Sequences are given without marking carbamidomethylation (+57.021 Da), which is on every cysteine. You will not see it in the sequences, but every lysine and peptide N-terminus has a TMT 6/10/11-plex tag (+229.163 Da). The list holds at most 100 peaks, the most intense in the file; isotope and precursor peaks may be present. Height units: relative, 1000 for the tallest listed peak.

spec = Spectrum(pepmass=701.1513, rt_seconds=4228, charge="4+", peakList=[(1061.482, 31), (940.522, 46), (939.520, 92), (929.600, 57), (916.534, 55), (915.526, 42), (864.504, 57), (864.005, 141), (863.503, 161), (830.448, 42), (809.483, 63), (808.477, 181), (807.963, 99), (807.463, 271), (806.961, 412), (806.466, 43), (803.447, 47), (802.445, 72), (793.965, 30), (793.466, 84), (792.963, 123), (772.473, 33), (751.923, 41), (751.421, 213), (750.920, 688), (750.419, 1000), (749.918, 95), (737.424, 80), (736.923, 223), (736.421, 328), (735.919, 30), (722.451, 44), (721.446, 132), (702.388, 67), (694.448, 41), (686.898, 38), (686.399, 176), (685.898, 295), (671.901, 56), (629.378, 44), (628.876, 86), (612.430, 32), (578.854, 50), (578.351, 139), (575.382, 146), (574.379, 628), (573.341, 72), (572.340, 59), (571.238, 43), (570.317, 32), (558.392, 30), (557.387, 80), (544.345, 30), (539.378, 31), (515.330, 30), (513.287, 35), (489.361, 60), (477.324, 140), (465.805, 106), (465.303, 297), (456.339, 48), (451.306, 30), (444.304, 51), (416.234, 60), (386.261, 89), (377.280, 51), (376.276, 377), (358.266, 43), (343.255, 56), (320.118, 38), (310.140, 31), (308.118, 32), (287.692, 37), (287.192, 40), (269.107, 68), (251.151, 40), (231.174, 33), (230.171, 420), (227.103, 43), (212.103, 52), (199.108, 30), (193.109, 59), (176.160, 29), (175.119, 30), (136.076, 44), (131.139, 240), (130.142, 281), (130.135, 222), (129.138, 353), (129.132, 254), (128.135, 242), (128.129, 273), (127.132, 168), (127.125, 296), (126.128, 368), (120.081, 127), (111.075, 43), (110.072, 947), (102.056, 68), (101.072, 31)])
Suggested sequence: GVWKPETNEILHMSFPTK [99%]
Modifications: only the fixed ones | Elemental formula: C121[13C]12H208N27[15N]3O33S | Intensity explained: 81% | Bond coverage: 16 of 17 | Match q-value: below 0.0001 | Protein: Trimeric intracellular cation channel type A (Tmem38a, Q3TMP8) | Protein positions: 171-188 | Protein's organism: Mus musculus | Neutral mass: 2800.576 Da
Interpreted peaks: 376.276 (y1 +K); 477.324 (y2 +T); 574.379 (y3 +P); 721.446 (y4 +F); 808.477 (y5 +S); 939.520 (y6 +M); 287.192 (b1 +G); 386.261 (b2 +V); 572.340 (b3 +W); 929.600 (b4 +K); 465.303 (b4++); 578.351 (b6++ +PE); 628.876 (b7++ +T); 685.898 (b8++ +N); 750.419 (b9++ +E); 806.961 (b10++ +I); 863.503 (b11++ +L); 358.266 (a2); 544.345 (a3); 199.108 (internal-PT); 227.103 (internal-PE); 251.151 (internal-LH); 269.107 (internal-HM); 571.238 (internal-PETNE); 102.056 (immonium E); 110.072 (immonium H); 120.081 (immonium F); 230.171 (whole tag); 126.128 (reporter); 127.125 (reporter); 127.132 (reporter); 128.129 (reporter); 128.135 (reporter); 129.132 (reporter); 129.138 (reporter); 130.135 (reporter); 130.142 (reporter); 131.139 (reporter); 111.075 (immonium H 13C); 231.174 (whole tag 13C); 377.280 (y1 13C); 465.805 (b4++ 13C); 575.382 (y3 13C); 578.854 (b6++ 13C); 629.378 (b7++ 13C); 686.399 (b8++ 13C); 686.898 (b8++ 13C2); 722.451 (y4 13C); 750.920 (b9++ 13C); 751.421 (b9++ 13C2); 751.923 (b9++ 13C3); 807.463 (b10++ 13C); 807.963 (b10++ 13C2); 809.483 (y5 13C); 864.005 (b11++ 13C); 864.504 (b11++ 13C2); 940.522 (y6 13C)

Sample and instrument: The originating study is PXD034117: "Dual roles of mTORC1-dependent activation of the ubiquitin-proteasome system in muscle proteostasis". organism=Mus musculus. Cleaved with trypsin. Instrument of acquisition: Q Exactive HF.